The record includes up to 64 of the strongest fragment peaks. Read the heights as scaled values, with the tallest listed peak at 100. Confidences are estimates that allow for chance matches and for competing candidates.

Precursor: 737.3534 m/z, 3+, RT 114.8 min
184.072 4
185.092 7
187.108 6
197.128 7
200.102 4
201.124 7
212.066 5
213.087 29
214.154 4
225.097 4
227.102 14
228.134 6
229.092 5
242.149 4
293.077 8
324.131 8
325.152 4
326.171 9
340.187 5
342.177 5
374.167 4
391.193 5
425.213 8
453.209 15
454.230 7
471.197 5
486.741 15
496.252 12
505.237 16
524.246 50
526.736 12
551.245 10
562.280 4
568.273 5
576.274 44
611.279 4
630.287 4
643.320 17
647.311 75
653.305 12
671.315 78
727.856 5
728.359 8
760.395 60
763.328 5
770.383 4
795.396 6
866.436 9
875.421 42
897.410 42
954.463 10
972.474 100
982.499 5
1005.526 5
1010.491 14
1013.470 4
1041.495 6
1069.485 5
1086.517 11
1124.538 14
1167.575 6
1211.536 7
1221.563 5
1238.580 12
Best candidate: SIDHAFPELNNPDIAANTDR 99%
Elemental formula: C94H144N28O34 | Explained intensity: 85% | Cleavages seen: 14 of 19 | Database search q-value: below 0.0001 | Organism: Chlorobaculum tepidum | Precursor neutral mass: 2209.038 Da | Order taken from the database: S1-I2, D3-H4, P7-E8, T18-R20
Fragment matches: {"PD-CO internal": 185.092, "b2+": 201.124, "PD internal": 213.087, "PE internal": 227.102, "LN internal": 228.134, "NN internal": 229.092, "DHA internal": 324.131, "PDI internal": 326.171, "PEL internal": 340.187, "LNN internal": 342.177, "y3-NH3+": 374.167, "y3+": 391.193, "a4+": 425.213, "b4+": 453.209, "PELN internal": 454.230, "DHAF internal": 471.197, "y9++": 486.741, "a5+": 496.252, "y4+": 505.237, "b5+": 524.246, "PELNN internal": 568.273, "y5+": 576.274, "b11-NH3++": 611.279, "y6-NH3+": 630.287, "a6+": 643.320, "y6+": 647.311, "b6-H2O+": 653.305, "b6+": 671.315, "y7+": 760.395, "y8+": 875.421, "b8+": 897.410, "y9-H2O+": 954.463, "y9+": 972.474, "a9+": 982.499, "b9+": 1010.491, "y10-NH3+": 1069.485, "y10+": 1086.517, "b10+": 1124.538, "b11-NH3+": 1221.563, "b11+": 1238.580}

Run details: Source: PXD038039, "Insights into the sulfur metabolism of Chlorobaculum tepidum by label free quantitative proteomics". Species sampled: Chlorobaculum tepidum TLS. Conditions of this sample: material: whole cell lysate; time: 40 hours post incubation. The peptides result from digestion with trypsin. Fragmented by HCD.